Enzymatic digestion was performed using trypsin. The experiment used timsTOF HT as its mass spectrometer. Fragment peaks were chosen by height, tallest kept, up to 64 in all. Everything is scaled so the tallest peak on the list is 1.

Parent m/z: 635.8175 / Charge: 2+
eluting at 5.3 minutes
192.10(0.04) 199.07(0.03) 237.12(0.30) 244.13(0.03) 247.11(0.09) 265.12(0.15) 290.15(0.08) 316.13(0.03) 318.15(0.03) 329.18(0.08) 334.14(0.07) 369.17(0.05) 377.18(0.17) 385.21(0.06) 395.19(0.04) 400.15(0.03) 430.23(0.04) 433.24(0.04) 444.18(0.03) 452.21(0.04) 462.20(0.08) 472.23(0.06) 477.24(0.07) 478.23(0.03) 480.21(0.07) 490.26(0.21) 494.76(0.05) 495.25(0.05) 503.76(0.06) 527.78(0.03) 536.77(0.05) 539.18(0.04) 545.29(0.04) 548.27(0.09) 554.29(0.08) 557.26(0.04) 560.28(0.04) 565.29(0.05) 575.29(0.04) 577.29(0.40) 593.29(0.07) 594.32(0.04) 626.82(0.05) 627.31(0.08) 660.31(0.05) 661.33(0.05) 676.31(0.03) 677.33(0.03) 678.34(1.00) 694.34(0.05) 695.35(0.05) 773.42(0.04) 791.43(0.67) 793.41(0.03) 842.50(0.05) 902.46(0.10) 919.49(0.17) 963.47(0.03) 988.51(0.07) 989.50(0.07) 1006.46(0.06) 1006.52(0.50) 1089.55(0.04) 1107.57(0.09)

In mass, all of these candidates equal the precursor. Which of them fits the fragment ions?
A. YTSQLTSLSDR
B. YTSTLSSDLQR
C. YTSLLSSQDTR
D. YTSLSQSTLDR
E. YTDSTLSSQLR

Option A. Ion matches (b and y): 15 for A, 6 for B, 6 for C, 7 for D and 5 for E.

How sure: high
Peak annotations:
| m/z | ion |
|---|---|
| 237.12 | a2 |
| 247.11 | b2-H2O |
| 265.12 | b2 |
| 290.15 | y2 |
| 329.18 | int SQL |
| 334.14 | b3-H2O |
| 377.18 | y3 |
| 452.21 | a4 |
| 462.20 | b4-H2O |
| 480.21 | b4 |
| 490.26 | y4 |
| 495.25 | y9-NH3++ |
| 503.76 | y9++ |
| 554.29 | y10++ |
| 575.29 | b5-H2O |
| 577.29 | y5 |
| 593.29 | b5 |
| 626.82 | p-H2O++ |
| 627.31 | p-H2O++ M+1 |
| 678.34 | y6 |
| 694.34 | b6 |
| 773.42 | y7-H2O |
| 791.43 | y7 |
| 902.46 | y8-NH3 |
| 919.49 | y8 |
| 963.47 | b9-H2O |
| 988.51 | y9-H2O |
| 989.50 | y9-NH3 |
| 1006.52 | y9 |
| 1089.55 | y10-H2O |
| 1107.57 | y10 |